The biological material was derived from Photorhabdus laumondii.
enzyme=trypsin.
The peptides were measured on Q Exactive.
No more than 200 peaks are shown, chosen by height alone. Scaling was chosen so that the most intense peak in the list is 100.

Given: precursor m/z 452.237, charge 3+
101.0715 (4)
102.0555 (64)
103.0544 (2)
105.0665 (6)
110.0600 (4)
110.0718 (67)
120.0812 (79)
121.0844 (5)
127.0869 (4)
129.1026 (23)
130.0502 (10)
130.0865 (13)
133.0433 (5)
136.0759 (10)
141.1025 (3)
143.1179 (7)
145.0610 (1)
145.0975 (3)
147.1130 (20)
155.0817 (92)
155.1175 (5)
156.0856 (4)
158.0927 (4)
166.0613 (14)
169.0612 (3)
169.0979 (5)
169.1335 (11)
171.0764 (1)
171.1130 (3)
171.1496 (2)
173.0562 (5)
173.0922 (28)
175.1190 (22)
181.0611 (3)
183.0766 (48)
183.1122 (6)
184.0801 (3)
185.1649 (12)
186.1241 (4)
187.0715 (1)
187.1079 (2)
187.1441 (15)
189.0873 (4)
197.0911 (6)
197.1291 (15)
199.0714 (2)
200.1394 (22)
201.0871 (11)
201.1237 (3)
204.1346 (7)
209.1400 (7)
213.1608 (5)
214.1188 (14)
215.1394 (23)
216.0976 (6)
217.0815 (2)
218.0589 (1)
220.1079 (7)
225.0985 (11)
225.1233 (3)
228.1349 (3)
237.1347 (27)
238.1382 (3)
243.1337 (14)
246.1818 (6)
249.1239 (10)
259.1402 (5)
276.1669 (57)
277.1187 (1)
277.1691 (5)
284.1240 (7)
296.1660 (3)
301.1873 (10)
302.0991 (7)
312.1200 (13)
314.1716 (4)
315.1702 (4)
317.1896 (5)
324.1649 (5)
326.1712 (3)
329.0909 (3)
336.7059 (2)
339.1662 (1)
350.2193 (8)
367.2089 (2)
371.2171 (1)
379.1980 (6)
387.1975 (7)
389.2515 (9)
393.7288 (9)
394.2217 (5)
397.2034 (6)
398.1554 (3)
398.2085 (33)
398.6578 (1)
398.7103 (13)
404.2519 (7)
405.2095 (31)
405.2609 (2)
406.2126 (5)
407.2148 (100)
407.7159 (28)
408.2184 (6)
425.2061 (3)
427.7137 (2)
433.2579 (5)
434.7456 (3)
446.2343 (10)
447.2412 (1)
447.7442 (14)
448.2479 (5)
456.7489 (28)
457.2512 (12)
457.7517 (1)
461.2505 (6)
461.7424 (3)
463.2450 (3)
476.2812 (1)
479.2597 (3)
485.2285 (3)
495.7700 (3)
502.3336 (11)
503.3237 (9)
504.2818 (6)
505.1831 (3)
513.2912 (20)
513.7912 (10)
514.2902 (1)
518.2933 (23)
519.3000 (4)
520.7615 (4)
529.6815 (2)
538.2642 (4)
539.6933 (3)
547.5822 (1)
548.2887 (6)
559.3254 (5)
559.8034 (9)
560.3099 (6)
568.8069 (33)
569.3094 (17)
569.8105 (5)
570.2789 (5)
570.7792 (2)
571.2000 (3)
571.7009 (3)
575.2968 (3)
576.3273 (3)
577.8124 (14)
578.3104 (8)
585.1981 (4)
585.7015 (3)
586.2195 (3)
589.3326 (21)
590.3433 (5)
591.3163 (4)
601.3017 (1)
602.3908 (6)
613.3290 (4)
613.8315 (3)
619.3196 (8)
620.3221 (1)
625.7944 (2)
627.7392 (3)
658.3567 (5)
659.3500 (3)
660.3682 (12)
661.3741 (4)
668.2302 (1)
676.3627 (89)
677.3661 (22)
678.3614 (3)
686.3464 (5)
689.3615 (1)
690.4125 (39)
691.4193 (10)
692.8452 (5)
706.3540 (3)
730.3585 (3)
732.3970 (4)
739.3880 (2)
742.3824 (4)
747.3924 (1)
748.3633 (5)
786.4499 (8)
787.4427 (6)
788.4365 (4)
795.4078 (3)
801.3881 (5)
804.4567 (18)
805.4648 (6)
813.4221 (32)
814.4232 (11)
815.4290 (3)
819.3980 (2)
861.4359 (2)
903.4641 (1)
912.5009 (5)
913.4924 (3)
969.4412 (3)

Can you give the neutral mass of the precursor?
1353.689 Da, i.e. (m/z − 1.00728) × 3.

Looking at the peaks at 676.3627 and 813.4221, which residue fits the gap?
Delta = 137.0594; match: histidine (H) (residue mass 137.0589).

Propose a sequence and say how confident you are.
{"EAELVHSALETR": 0.99}

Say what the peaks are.
102.0555 a1, 110.0718 H immonium, 158.0927 y1-NH3, 173.0922 a2, 175.1190 y1, 183.0766 b2-H2O, 184.0801 b2-H2O 13C, 185.1649 internal LV-CO, 201.0871 b2, 209.1400 internal VH-CO, 213.1608 internal LV, 215.1394 internal EL-CO, 225.0985 internal HS, 225.1233 internal EL-H2O, 237.1347 internal VH, 238.1382 internal VH 13C, 243.1337 internal EL, 259.1402 y2-NH3, 276.1669 y2, 277.1691 y2 13C, 296.1660 internal AEL-H2O, 312.1200 b3-H2O, 314.1716 internal AEL, 324.1649 internal VHS, 350.2193 internal LVH, 387.1975 y3-H2O, 398.2085 y7-H2O++, 398.7103 y7-H2O++ 13C, 405.2095 y3, 406.2126 y3 13C, 407.2148 y7++, 407.7159 y7++ 13C, 408.2184 y7++ 13C2, 425.2061 b4-H2O, 446.2343 precursor-H2O+++, 447.7442 y8-H2O++, 448.2479 y8-H2O++ 13C, 456.7489 y8++, 457.2512 y8++ 13C, 457.7517 y8++ 13C2, 479.2597 internal ELVH, 504.2818 y9-H2O++, 513.2912 y9++, 513.7912 y9++ 13C, 514.2902 y9++ 13C2, 518.2933 y4, 519.3000 y4 13C, 568.8069 y10-H2O++, 569.3094 y10-H2O++ 13C, 569.8105 y10-H2O++ 13C2, 577.8124 y10++, 578.3104 y10++ 13C, 589.3326 y5, 590.3433 y5 13C, 613.3290 y11++, 613.8315 y11++ 13C, 658.3567 y6-H2O, 659.3500 y6-H2O 13C, 676.3627 y6, 677.3661 y6 13C, 678.3614 y6 13C2, 748.3633 b7-H2O, 795.4078 y7-H2O, 813.4221 y7, 814.4232 y7 13C, 815.4290 y7 13C2, 819.3980 b8-H2O
Probably co-isolated: VNTSLLTR, 2+, precursor 452.27. Ions: 214.1188 b2, 315.1702 b3, 389.2515 y3, 502.3336 y4, 690.4125 y6, 804.4567 y7